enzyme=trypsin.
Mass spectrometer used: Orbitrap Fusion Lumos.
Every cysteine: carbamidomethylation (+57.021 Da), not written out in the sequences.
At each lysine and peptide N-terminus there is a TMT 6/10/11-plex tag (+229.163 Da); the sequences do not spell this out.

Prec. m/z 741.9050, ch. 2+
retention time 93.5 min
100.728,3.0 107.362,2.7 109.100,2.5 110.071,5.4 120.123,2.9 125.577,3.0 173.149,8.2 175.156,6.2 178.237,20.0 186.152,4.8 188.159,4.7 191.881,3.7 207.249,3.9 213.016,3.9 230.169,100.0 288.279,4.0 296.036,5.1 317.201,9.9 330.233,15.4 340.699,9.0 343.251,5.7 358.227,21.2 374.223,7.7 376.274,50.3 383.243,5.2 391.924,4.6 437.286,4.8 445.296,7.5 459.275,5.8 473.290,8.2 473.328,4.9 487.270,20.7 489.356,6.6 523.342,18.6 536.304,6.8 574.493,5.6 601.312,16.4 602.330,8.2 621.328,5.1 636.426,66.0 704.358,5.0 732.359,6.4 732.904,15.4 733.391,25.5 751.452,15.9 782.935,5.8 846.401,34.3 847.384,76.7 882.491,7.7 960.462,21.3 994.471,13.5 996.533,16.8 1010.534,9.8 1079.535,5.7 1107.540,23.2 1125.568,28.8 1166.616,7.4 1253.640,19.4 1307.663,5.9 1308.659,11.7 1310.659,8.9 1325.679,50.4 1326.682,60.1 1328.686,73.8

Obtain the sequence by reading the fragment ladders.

Given a precursor m/z of 741.9050 and a charge of 2+, the neutral mass equals 1481.795 Da.

y series (read from the C-terminus; start 19.018, water plus a proton):
y1 376.274: +357.256 = K(+229.16)
y2 523.342: +147.068 = F
y3 636.426: +113.084 = L/I
y4 751.452: +115.026 = D
y5 882.491: +131.039 = M
y6 996.533: +114.042 = N
y7 1125.568: +129.035 = E
Taking the last y ion from MH+ leaves 357.23 = Q with the terminal +229.16

The b ladder begins at 1.007 (a proton) and is read from the N-terminus:
b1 358.227: +357.220 = Q with the terminal +229.16
b2 487.270: +129.043 = E
b3 601.312: +114.042 = N
b5 847.384: +246.072 = possibly D + M (order not shown)
b6 960.462: +113.078 = L/I
Last b ion to whole peptide (MH+, less water): 504.33 = possibly F + K(+229.16) (order not shown)

The match is the peptide QENMDLFK. Its calculated mass is 1481.795 Da. Telling L from I takes more than these masses.

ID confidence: secure
Fragment matches:
230.169: intact tag
330.233: a1
358.227: b1
376.274: y1
459.275: a2
487.270: b2
523.342: y2
601.312: b3
636.426: y3
733.391: p-NH3++
751.452: y4
847.384: b5
882.491: y5
960.462: b6
996.533: y6
1125.568: y7